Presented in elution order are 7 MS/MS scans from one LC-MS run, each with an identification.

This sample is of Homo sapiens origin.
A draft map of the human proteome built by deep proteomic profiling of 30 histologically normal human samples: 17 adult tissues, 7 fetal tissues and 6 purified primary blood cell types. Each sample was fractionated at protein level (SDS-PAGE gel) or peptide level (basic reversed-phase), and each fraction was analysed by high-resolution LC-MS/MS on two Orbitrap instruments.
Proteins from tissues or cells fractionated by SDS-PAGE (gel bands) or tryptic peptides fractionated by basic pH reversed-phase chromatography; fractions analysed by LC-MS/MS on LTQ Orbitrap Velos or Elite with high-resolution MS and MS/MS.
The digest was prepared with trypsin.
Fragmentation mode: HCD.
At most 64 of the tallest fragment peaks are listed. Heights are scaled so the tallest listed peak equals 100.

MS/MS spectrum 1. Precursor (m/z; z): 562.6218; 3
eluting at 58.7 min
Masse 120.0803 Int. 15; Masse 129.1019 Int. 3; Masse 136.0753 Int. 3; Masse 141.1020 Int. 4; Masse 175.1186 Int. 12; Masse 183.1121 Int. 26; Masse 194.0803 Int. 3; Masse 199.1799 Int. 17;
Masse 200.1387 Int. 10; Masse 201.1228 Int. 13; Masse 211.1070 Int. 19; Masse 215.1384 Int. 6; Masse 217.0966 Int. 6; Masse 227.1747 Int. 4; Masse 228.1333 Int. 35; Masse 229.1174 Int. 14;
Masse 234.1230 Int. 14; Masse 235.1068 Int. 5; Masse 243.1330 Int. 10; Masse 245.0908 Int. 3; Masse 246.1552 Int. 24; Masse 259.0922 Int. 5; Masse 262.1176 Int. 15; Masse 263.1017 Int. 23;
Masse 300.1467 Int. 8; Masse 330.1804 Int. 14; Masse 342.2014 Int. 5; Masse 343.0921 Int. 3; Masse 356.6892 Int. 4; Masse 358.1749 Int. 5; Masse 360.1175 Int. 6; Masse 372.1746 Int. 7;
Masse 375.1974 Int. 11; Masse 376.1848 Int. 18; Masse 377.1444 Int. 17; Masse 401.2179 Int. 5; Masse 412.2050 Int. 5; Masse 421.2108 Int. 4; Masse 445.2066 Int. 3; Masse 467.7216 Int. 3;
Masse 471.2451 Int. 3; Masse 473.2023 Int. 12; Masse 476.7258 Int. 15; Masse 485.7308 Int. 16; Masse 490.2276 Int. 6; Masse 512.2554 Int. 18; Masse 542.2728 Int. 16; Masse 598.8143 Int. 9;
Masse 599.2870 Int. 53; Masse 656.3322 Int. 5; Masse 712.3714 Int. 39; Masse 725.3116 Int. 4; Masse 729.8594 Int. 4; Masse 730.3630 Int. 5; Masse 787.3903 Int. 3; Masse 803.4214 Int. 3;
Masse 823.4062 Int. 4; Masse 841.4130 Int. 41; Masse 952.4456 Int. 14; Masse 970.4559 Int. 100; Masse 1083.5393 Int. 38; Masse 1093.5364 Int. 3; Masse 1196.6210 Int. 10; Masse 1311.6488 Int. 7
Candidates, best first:
1. LNFDLIQ[+0.9840]ELSHEAR [99%]
Peak identities: 970.4559 -> y8, 599.2870 -> y5, 841.4130 -> y7, 712.3714 -> y6, 1083.5393 -> y9, 228.1333 -> b2, 183.1121 -> LS-H2O internal, 246.1552 -> y2, 263.1017 -> FD internal, 211.1070 -> b2-NH3, 376.1848 -> FDL internal, 512.2554 -> y4, 377.1444 -> NFD internal, 199.1799 -> LI-CO internal, 542.2728 -> y9(2+), 485.7308 -> y8(2+), 262.1176 -> NF internal, 476.7258 -> y8-H2O(2+), 120.0803 -> imm. F, 229.1174 -> DL internal, 234.1230 -> NF-CO internal, 952.4456 -> y8-H2O, 201.1228 -> LS internal, 175.1186 -> y1, 473.2023 -> b4-NH3, 375.1974 -> b3, 200.1387 -> a2, 243.1330 -> IQ[+0.9840] internal, 1196.6210 -> y10, 598.8143 -> y10(2+), 300.1467 -> y5(2+), 372.1746 -> IQ[+0.9840]E internal, 1311.6488 -> b11, 215.1384 -> IQ[+0.9840]-CO internal, 490.2276 -> b4, 235.1068 -> FD-CO internal, 730.3630 -> y12(2+) M+1, 259.0922 -> Q[+0.9840]E internal, 358.1749 -> b3-NH3, 412.2050 -> y7-H2O(2+), 342.2014 -> DLI internal, 656.3322 -> b11(2+), 729.8594 -> y12(2+), 823.4062 -> y7-H2O, 421.2108 -> y7(2+), 227.1747 -> LI internal, 356.6892 -> y6(2+), 471.2451 -> DLIQ[+0.9840] internal

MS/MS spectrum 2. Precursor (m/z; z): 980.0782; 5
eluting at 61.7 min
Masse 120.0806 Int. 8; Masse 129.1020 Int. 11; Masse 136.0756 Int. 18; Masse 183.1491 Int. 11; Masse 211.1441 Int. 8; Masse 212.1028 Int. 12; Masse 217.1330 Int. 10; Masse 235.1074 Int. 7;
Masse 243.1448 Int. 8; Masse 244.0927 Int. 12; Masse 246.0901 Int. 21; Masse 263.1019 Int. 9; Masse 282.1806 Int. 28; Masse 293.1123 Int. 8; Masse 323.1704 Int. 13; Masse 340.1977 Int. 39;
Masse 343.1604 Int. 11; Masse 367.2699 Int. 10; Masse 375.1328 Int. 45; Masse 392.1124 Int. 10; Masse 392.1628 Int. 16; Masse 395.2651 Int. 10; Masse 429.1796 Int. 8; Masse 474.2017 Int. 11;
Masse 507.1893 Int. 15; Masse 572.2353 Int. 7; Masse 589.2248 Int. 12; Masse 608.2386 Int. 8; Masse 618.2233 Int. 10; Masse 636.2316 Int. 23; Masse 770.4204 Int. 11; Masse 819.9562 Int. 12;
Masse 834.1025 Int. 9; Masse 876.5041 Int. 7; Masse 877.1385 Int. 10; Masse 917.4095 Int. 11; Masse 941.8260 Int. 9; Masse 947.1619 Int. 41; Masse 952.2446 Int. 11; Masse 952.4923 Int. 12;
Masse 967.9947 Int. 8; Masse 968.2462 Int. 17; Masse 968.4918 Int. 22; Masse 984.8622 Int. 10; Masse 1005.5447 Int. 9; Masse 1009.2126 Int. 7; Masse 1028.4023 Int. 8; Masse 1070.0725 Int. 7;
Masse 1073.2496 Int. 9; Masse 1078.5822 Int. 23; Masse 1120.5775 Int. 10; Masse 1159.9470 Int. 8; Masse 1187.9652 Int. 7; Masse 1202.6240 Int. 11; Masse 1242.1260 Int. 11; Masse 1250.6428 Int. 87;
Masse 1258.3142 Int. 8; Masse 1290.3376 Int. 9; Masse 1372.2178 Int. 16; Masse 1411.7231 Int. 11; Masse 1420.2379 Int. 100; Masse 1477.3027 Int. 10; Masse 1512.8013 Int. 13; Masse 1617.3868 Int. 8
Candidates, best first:
1. MNEVDFYEPFM[+15.9949]DEPIAIPNKPYTEEELVEFVKEHQRPTLR [90%]
Peak identities: 1420.2379 -> y23(2+), 1250.6428 -> y20(2+), 375.1328 -> b3, 947.1619 -> y23(3+), 340.1977 -> PNK internal, 282.1806 -> PIA internal, 1078.5822 -> y27(3+), 636.2316 -> PFM[+15.9949]DE internal, 246.0901 -> b2, 136.0756 -> imm. Y, 392.1628 -> PFM[+15.9949] internal, 507.1893 -> PFM[+15.9949]D internal, 589.2248 -> b5, 244.0927 -> NE internal, 819.9562 -> y13(2+), 212.1028 -> PN internal, 343.1604 -> NEV internal, 474.2017 -> b4, 1411.7231 -> y23-NH3(2+), 183.1491 -> PI-CO internal, 1242.1260 -> y20-NH3(2+), 770.4204 -> y12(2+), 1120.5775 -> y18(2+), 392.1124 -> M[+15.9949]DE internal, 395.2651 -> PIAI internal, 984.8622 -> y24(3+), 263.1019 -> DF internal, 1290.3376 -> y32(3+), 834.1025 -> y20(3+), 1005.5447 -> y16(2+), 211.1441 -> PI internal, 243.1448 -> NK internal, 1159.9470 -> y29(3+), 293.1123 -> YE internal, 120.0806 -> imm. F, 1617.3868 -> y27(2+), 1028.4023 -> b8, 235.1074 -> DF-CO internal, 1070.0725 -> y17(2+), 876.5041 -> y14(2+)

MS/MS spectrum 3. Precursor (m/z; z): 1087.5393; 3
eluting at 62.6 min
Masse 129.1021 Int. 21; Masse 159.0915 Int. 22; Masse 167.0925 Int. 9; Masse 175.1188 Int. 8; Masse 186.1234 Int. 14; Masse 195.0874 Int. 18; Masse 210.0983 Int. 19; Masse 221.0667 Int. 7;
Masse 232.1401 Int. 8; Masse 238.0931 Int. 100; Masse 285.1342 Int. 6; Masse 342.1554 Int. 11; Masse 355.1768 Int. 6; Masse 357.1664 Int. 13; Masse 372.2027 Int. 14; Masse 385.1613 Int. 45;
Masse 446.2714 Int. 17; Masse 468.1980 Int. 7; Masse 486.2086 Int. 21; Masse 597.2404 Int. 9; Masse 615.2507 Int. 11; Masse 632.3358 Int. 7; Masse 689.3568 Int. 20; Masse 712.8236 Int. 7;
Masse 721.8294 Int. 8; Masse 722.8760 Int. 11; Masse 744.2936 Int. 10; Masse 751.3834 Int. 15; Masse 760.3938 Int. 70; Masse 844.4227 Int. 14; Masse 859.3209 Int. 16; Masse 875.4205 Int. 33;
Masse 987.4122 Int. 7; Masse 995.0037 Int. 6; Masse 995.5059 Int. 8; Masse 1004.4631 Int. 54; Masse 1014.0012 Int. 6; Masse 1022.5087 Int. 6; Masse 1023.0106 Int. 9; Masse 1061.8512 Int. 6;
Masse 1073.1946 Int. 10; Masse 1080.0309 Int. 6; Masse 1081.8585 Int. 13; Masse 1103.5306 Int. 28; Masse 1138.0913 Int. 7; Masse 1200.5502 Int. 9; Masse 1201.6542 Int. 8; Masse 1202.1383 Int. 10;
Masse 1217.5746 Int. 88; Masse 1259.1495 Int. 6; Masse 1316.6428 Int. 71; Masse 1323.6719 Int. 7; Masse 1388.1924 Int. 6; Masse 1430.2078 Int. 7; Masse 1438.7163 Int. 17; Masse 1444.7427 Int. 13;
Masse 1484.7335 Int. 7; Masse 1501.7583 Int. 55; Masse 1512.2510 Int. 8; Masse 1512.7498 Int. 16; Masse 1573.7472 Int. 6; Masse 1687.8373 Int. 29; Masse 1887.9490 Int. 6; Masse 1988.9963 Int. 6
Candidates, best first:
1. [+43.0058]-GHFTEEDKATITSLWGKVNVEDAGGETLGR [90%]
Peak identities: 238.0931 -> b2, 1217.5746 -> y12, 1316.6428 -> y13, 760.3938 -> y8, 1501.7583 -> y15, 1004.4631 -> y10, 385.1613 -> b3, 875.4205 -> y9, 1687.8373 -> y16, 1103.5306 -> y11, 159.0915 -> imm. W, 486.2086 -> b4, 689.3568 -> y7, 210.0983 -> a2, 1438.7163 -> y27(2+), 446.2714 -> y4, 859.3209 -> b7, 1512.7498 -> y28(2+) M+1, 751.3834 -> y15(2+), 186.1234 -> GK internal, 372.2027 -> WGK internal, 844.4227 -> y16(2+), 357.1664 -> a3, 1081.8585 -> precursor-NH3(3+), 1444.7427 -> y14, 615.2507 -> b5, 722.8760 -> y14(2+), 744.2936 -> b6, 1200.5502 -> y12-NH3, 597.2404 -> b5-H2O, 1023.0106 -> b18(2+) M+1, 995.5059 -> y19(2+) M+1, 175.1188 -> y1, 721.8294 -> b13-H2O(2+), 1512.2510 -> y28(2+), 232.1401 -> y2, 468.1980 -> b4-H2O, 632.3358 -> y6, 1484.7335 -> y15-NH3, 987.4122 -> b8, 1430.2078 -> y27-NH3(2+), 1323.6719 -> y25(2+), 285.1342 -> HF internal, 1014.0012 -> b18-NH3(2+), 1259.1495 -> y24(2+), 995.0037 -> y19(2+), 1388.1924 -> y26(2+), 1988.9963 -> y19, 1887.9490 -> y18, 1022.5087 -> b18(2+), 1573.7472 -> b14

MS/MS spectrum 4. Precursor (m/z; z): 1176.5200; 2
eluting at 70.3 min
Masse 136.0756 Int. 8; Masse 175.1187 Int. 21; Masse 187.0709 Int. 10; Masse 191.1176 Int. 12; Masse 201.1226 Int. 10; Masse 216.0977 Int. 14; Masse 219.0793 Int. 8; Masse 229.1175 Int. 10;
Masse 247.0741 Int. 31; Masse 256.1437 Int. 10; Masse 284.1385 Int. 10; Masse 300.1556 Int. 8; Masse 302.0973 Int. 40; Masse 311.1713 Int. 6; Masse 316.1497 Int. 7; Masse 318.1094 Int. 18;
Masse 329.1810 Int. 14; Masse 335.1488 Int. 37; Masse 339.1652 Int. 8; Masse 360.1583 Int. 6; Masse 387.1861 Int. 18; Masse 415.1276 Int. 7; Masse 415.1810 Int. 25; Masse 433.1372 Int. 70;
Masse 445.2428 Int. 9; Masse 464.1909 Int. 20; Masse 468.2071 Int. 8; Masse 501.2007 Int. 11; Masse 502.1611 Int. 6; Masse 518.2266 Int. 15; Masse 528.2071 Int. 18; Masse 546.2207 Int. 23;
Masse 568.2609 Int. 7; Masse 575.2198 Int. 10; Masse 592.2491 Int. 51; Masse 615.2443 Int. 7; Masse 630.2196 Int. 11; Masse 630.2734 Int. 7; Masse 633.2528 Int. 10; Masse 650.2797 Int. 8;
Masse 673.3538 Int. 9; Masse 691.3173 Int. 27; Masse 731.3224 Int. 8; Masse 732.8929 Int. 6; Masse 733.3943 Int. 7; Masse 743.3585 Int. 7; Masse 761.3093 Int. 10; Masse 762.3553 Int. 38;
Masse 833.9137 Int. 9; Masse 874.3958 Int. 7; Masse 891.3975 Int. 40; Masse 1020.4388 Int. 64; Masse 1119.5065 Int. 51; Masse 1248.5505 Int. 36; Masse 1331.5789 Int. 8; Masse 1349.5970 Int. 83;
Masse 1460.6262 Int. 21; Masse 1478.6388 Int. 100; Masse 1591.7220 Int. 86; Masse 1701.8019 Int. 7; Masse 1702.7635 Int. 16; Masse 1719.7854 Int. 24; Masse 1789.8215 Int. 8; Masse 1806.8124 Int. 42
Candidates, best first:
1. MDADLSQLQ[+0.9840]TEVEEAVQEC[+57.0215]R [99%]
Peak identities: 1478.6388 -> y12, 1591.7220 -> y13, 1349.5970 -> y11, 433.1372 -> b4, 1020.4388 -> y8, 1119.5065 -> y9, 592.2491 -> y4, 1806.8124 -> y15, 891.3975 -> y7, 302.0973 -> DAD internal, 762.3553 -> y6, 335.1488 -> y2, 1248.5505 -> y10, 247.0741 -> b2, 691.3173 -> y5, 415.1810 -> DADL internal, 1719.7854 -> y14, 546.2207 -> b5, 1460.6262 -> y12-H2O, 175.1187 -> y1, 464.1909 -> y3, 528.2071 -> b5-H2O, 318.1094 -> b3, 387.1861 -> ADLS internal, 1702.7635 -> y14-NH3, 518.2266 -> a5, 329.1810 -> LSQ internal, 216.0977 -> SQ internal, 229.1175 -> DL internal, 187.0709 -> DA internal, 201.1226 -> LS internal, 761.3093 -> b7, 633.2528 -> b6, 575.2198 -> y4-NH3, 300.1556 -> ADL internal, 1331.5789 -> y11-H2O, 219.0793 -> a2, 874.3958 -> b8, 615.2443 -> b6-H2O, 415.1276 -> b4-H2O, 316.1497 -> DLS internal, 311.1713 -> LSQ-H2O internal

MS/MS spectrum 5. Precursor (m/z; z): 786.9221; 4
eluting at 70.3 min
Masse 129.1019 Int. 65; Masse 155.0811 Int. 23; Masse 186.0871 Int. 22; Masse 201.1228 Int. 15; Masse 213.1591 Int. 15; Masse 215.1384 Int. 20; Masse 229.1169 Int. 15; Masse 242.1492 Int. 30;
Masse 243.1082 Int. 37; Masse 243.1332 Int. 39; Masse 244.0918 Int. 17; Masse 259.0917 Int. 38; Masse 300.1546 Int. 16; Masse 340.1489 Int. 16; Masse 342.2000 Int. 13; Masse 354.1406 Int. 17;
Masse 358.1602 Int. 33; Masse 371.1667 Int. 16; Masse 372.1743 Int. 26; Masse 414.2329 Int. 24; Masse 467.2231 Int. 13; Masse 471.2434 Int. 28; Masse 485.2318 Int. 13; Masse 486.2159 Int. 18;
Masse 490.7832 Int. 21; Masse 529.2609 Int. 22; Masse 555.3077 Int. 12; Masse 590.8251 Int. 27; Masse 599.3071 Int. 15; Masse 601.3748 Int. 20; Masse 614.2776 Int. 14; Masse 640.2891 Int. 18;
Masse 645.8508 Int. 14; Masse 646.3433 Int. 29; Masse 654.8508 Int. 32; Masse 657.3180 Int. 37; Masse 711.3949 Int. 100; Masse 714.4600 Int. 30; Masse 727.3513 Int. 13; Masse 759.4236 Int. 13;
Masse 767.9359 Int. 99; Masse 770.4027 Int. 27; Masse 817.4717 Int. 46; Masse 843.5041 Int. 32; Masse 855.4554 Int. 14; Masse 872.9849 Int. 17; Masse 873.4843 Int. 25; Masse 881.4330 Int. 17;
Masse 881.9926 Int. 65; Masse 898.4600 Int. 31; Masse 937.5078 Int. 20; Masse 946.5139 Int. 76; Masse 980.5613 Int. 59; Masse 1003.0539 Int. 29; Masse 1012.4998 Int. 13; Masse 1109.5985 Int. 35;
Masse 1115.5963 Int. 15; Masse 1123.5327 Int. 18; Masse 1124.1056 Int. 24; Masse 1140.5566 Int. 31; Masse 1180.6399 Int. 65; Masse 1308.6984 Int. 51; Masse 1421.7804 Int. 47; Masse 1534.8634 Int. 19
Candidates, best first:
1. [+43.0058]-KLEDQLQGGQLEEVILQAEHELNLARK [99%]
Peak identities: 711.3949 -> y12(2+), 767.9359 -> y13(2+), 946.5139 -> y16(2+), 129.1019 -> y1-H2O, 881.9926 -> y15(2+), 1180.6399 -> y10, 980.5613 -> y8, 1308.6984 -> y11, 1421.7804 -> y12, 817.4717 -> y14(2+), 243.1332 -> LE internal, 259.0917 -> EE internal, 657.3180 -> b5, 243.1082 -> QGG internal, 1109.5985 -> y9, 358.1602 -> LED internal, 654.8508 -> y11(2+), 843.5041 -> y7, 898.4600 -> b7, 1140.5566 -> b10, 714.4600 -> y6, 242.1492 -> QL internal, 646.3433 -> y11-NH3(2+), 1003.0539 -> y17(2+), 471.2434 -> LEEV internal, 770.4027 -> b6, 590.8251 -> y10(2+), 372.1743 -> LEE internal, 873.4843 -> y15-NH3(2+), 414.2329 -> b3, 1124.1056 -> y20(2+), 529.2609 -> b4, 186.0871 -> QG internal, 490.7832 -> y8(2+), 215.1384 -> LE-CO internal, 601.3748 -> y5, 937.5078 -> y16-H2O(2+), 1534.8634 -> y13, 486.2159 -> LEDQ internal, 1123.5327 -> b10-NH3, 640.2891 -> b5-NH3, 244.0918 -> DQ internal, 881.4330 -> b7-NH3, 872.9849 -> y15-H2O(2+), 371.1667 -> QGGQ internal, 340.1489 -> LED-H2O internal, 229.1169 -> EV internal, 1115.5963 -> y20-NH3(2+), 213.1591 -> VI internal, 201.1228 -> EV-CO internal, 645.8508 -> y11-H2O(2+), 1012.4998 -> b9, 485.2318 -> DQLQ internal, 342.2000 -> EVI internal, 759.4236 -> y13-NH3(2+), 555.3077 -> y9(2+)

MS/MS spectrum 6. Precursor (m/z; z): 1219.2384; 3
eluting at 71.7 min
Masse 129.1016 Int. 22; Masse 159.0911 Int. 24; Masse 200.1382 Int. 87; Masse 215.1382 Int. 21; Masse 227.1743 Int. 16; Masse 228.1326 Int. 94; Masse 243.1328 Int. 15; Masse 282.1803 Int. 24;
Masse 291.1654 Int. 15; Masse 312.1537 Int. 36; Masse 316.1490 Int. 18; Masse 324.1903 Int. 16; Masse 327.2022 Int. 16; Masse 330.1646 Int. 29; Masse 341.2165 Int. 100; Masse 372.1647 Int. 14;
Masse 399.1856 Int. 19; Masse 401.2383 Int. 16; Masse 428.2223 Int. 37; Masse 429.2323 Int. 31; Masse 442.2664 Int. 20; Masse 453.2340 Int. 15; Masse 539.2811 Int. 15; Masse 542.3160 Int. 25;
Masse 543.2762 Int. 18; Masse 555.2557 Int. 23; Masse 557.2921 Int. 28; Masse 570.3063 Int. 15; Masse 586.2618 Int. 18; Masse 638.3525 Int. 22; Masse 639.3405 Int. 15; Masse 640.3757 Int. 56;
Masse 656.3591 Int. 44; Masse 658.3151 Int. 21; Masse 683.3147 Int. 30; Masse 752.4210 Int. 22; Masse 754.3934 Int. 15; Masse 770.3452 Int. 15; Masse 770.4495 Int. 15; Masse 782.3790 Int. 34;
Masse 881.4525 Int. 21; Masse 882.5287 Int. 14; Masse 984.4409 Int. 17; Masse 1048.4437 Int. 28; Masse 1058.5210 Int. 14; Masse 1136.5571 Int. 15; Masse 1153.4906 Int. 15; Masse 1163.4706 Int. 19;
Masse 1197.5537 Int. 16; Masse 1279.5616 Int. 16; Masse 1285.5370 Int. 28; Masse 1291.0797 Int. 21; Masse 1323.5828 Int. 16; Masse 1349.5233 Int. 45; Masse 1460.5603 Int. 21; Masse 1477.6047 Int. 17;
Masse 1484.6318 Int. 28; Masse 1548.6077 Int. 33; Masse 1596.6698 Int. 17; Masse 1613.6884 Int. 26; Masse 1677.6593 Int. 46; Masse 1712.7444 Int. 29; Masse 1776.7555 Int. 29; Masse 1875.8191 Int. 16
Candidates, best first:
1. NLLTDVLLESPVDGWQVVEAQGEDNM[+15.9949]ETEHGSK [99%]
Peak identities: 341.2165 -> b3, 228.1326 -> b2, 200.1382 -> a2, 1677.6593 -> y15, 1349.5233 -> y12, 656.3591 -> b6, 428.2223 -> y4, 312.1537 -> PVD internal, 1548.6077 -> y14, 429.2323 -> LTDV internal, 683.3147 -> PVDGWQ internal, 330.1646 -> LTD internal, 1776.7555 -> y16, 1712.7444 -> y16-CH4SO, 557.2921 -> b5, 1484.6318 -> y14-CH4SO, 1048.4437 -> y9, 159.0911 -> imm. W, 555.2557 -> PVDGW internal, 752.4210 -> b7-NH3, 129.1016 -> y1-H2O, 638.3525 -> b6-H2O, 658.3151 -> y6, 215.1382 -> LT internal, 1460.5603 -> y13-NH3, 442.2664 -> b4, 399.1856 -> SPVD internal, 1163.4706 -> y10, 316.1490 -> TDV internal, 984.4409 -> y9-CH4SO, 1477.6047 -> y13, 1875.8191 -> y17, 227.1743 -> LL internal, 1279.5616 -> y23(2+), 327.2022 -> QVV internal, 324.1903 -> b3-NH3, 243.1328 -> LE internal, 770.3452 -> y7-NH3, 639.3405 -> b6-NH3, 291.1654 -> y3, 539.2811 -> b5-H2O, 882.5287 -> b8, 372.1647 -> GWQ internal

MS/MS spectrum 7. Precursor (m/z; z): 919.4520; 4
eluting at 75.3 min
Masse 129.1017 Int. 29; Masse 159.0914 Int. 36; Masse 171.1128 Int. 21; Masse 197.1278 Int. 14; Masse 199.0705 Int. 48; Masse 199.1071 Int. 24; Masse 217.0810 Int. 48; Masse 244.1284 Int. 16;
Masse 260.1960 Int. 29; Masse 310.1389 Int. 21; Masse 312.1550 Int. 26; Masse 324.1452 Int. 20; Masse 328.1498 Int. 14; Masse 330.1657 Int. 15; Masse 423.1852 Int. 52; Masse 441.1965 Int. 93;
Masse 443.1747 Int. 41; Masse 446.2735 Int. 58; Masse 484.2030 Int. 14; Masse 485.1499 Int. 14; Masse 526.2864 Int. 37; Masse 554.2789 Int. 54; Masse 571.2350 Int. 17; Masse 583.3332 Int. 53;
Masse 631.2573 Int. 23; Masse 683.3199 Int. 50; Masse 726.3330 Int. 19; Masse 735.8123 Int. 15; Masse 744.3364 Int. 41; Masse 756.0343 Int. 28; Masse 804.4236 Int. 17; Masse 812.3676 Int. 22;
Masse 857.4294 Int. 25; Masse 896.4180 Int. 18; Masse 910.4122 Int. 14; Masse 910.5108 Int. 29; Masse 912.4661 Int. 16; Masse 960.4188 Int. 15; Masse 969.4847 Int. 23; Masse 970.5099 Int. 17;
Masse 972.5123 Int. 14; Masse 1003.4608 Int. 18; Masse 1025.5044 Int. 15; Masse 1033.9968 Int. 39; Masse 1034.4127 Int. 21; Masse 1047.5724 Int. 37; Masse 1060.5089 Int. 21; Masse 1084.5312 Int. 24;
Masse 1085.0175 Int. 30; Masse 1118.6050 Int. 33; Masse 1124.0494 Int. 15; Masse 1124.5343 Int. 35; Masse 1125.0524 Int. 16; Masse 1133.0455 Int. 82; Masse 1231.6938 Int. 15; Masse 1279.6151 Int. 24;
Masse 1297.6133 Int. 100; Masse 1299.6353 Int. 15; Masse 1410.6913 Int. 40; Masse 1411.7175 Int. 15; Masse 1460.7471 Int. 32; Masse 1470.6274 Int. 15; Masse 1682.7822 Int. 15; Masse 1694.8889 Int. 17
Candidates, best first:
1. [-17.0265]-QLSEIEEEDKLLPTEDQSFNDLAHDVIHWIK [99%]
Peak identities: 1297.6133 -> b11, 441.1965 -> b4, 1133.0455 -> y19(2+), 446.2735 -> y3, 554.2789 -> b5, 583.3332 -> y4, 423.1852 -> b4-H2O, 683.3199 -> b6, 217.0810 -> SE internal, 199.0705 -> SE-H2O internal, 443.1747 -> PTED internal, 1410.6913 -> b12, 1033.9968 -> y17(2+), 1047.5724 -> y8, 526.2864 -> a5, 159.0914 -> imm. W, 1124.5343 -> y19-NH3(2+), 1118.6050 -> y9, 1460.7471 -> y12, 910.5108 -> y7, 260.1960 -> y2, 129.1017 -> y1-H2O, 312.1550 -> b3, 199.1071 -> PT internal, 1084.5312 -> y18(2+), 1279.6151 -> b11-H2O, 969.4847 -> y16(2+), 812.3676 -> b7, 171.1128 -> PT-CO internal, 310.1389 -> PTE-H2O internal, 324.1452 -> HW internal, 571.2350 -> PTEDQ internal, 804.4236 -> y13(2+), 244.1284 -> DK internal, 1124.0494 -> y19-H2O(2+), 1231.6938 -> y10, 330.1657 -> LSE internal, 197.1278 -> a2, 328.1498 -> PTE internal